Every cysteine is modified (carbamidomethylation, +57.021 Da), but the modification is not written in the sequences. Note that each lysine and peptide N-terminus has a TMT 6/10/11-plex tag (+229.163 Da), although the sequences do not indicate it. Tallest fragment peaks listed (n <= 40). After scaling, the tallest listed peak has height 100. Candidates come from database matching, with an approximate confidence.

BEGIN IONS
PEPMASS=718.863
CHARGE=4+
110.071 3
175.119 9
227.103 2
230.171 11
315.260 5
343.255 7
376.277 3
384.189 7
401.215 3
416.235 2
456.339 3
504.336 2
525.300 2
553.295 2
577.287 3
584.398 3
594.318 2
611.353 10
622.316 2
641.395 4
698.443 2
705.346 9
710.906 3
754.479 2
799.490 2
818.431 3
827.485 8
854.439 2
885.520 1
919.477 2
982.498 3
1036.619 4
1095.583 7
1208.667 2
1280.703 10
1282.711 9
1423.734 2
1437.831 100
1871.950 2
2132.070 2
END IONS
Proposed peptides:
  SMEQLTSSLNEGENTHMIHQK, probability 90%
Molecular formula: C114[13C]8H200N32[15N]2O41S2; Calculated mass: 2871.4261 Da; Intensity explained: 17%; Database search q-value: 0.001; Protein match: Elongation factor-like GTPase 1 (EFL1, Q7Z2Z2); Position in protein: 775-795; Protein's organism: Homo sapiens; Neutral mass: 2871.423 Da
Assignments:
intact tag: 230.171
b4: 705.346
y3: 641.395
immonium H: 110.071
b3: 577.287
b5: 818.431
y1: 376.277
y2: 504.336
b6: 919.477
y10: 1423.734
y4: 754.479
y5: 885.520

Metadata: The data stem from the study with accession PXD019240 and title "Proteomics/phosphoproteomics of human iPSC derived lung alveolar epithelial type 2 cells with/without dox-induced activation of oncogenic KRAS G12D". The sample originates from Homo sapiens. The sample: strain: iPSC line with NKX2-1 GFP and SFTPC tdTomato reporters; material: iPSC-derived alveolar epithelial type 2 cells; genotype: doxycycline-inducible KRAS G12D in AAVS1; extract: whole proteome; tmt mix: doxycycline vs vehicle. Digest: trypsin. Measurements were performed with Q Exactive HF-X as the instrument. Fragment peaks have been charge-reduced to 1+ wherever their charge could be determined.